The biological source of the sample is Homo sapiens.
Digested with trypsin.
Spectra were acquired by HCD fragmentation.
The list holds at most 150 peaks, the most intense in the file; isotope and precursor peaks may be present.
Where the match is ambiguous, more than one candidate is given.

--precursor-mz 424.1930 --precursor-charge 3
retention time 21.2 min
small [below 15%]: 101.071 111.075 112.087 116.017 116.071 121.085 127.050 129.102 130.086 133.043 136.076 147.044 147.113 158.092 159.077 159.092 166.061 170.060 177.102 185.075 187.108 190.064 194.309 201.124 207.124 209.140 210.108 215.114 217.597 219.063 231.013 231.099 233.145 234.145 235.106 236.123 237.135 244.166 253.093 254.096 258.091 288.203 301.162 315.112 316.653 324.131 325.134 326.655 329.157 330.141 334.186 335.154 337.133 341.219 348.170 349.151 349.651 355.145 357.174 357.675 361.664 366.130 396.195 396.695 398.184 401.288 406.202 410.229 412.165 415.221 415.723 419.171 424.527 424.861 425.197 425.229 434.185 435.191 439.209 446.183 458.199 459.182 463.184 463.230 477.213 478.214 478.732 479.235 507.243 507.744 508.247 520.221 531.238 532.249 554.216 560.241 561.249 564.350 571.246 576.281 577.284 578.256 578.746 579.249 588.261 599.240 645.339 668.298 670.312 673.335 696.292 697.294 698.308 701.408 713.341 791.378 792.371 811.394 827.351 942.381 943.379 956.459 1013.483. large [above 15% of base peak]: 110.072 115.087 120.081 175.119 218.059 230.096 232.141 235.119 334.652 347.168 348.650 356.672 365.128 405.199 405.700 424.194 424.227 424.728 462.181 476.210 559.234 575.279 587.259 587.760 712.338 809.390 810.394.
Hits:
* PC(cam)GFPHVEN(deam)GR 99%
Calculated monoisotopic mass: 1269.5561 Da; Precursor mass error: +0.9 ppm; Backbone bonds with an ion: 10 of 10; Species: Homo sapiens; Measured neutral mass: 1269.557 Da; Stretches of unproven order: none
Fragment matches: 232.14 = y2 | 110.07 = immonium H | 405.20 = y7++ | 575.28 = y5 | 809.39 = y7 | 476.21 = y4 | 356.67 = y6++ | 218.06 = int(C(cam)G) | 347.17 = y3 | 405.70 = y7++ iso1 | 559.23 = b5 | 348.65 = b6++ | 462.18 = b4 | 365.13 = int(C(cam)GF) | 587.26 = y10++ | 235.12 = int(PH) | 120.08 = immonium F | 230.10 = a2 | 712.34 = y6 | 424.19 = parent+++ | 175.12 = y1 | 810.39 = y7 iso1 | 587.76 = y10++ iso1 | 576.28 = y5 iso1 | 531.24 = a5 | 207.12 = int(PH-CO) | 424.53 = parent+++ iso1 | 258.09 = b2 | 434.19 = a4 | 560.24 = b5 iso1 | 578.75 = y10-NH3++ | 578.26 = y10-H2O++ | 507.24 = y9++ | 133.04 = immonium C(cam) | 158.09 = y1-NH3 | 357.17 = y6++ iso1 | 477.21 = y4 iso1 | 349.15 = b6++ iso1 | 579.25 = y10-NH3++ iso1 | 406.20 = y7++ iso2 | 315.11 = b3 | 588.26 = y10++ iso2 | 696.29 = b6 | 713.34 = y6 iso1 | 112.09 = immonium R-NH3 | 458.20 = y4-H2O | 330.14 = y3-NH3 | 507.74 = y9++ iso1 | 233.15 = y2 iso1 | 463.18 = b4 iso1 | 190.06 = int(C(cam)G-CO) | 478.73 = y8++ | 366.13 = int(C(cam)GF) iso1 | 329.16 = y3-H2O | 111.08 = immonium H iso1 | 334.19 = int(PHV) | 348.17 = y3 iso1 | 811.39 = y7 iso2 | 424.86 = parent+++ iso2 | 435.19 = a4 iso1 | 236.12 = int(PH) iso1 | 215.11 = y2-NH3 | 398.18 = b7++ | 396.20 = y7-H2O++ | 577.28 = y5 iso2 | 349.65 = b6++ iso2 | 792.37 = y7-NH3 | 479.24 = y8++ iso1 | 237.14 = int(HV) | 439.21 = int(GFPH) | 508.25 = y9++ iso2 | 791.38 = y7-H2O | 697.29 = b6 iso1 | 668.30 = a6 | 459.18 = y4-NH3 | 1013.48 = y9 | 219.06 = int(C(cam)G) iso1 | 561.25 = b5 iso2 | 520.22 = b9++ | 956.46 = y8 | 478.21 = y4 iso2 | 463.23 = int(PHVE) | 396.70 = y7-H2O++ iso1 | 231.10 = a2 iso1 | 209.14 = int(HV-CO) | 357.68 = y6++ iso2 | 425.20 = parent+++ iso3 | 121.09 = immonium F iso1